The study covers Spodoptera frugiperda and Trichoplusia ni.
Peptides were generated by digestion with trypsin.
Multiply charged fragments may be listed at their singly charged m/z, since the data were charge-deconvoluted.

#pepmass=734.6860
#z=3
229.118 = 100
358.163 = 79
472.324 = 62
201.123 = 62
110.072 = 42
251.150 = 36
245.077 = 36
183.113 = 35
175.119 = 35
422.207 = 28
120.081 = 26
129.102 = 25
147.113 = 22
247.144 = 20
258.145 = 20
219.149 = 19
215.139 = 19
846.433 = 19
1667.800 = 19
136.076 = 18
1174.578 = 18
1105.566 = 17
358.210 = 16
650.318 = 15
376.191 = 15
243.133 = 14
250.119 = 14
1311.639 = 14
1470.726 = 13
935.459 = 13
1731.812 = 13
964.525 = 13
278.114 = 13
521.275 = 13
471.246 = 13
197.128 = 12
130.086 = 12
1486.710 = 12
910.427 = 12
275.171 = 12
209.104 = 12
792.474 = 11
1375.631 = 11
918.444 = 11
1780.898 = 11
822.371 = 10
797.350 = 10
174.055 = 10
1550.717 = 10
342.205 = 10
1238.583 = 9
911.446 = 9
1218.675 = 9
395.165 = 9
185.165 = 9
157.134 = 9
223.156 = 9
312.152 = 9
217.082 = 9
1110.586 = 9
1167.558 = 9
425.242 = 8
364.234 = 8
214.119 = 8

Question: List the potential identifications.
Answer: LDELVEQHAQEIM[Oxidation]EVM[Oxidation]QK
Posterior probability: 0.99

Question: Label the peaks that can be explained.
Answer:
b_2: 229.118
b_3: 358.163
a_2: 201.123
imm. H: 110.072
y_3: 422.207
y_1-18: 129.102
y_1: 147.113
y_2-17: 258.145
y_14-64: 1667.800
y_10-64: 1174.578
y_3-64: 358.210
y_5: 650.318
y_11-64: 1311.639
y_14: 1731.812
y_4: 521.275
b_4: 471.246
y_1-17: 130.086
y_7: 910.427
y_2: 275.171
y_11: 1375.631
y_15-64: 1780.898
y_6: 797.350
ELV internal: 342.205
y_10: 1238.583
EQH internal: 395.165
y_9: 1167.558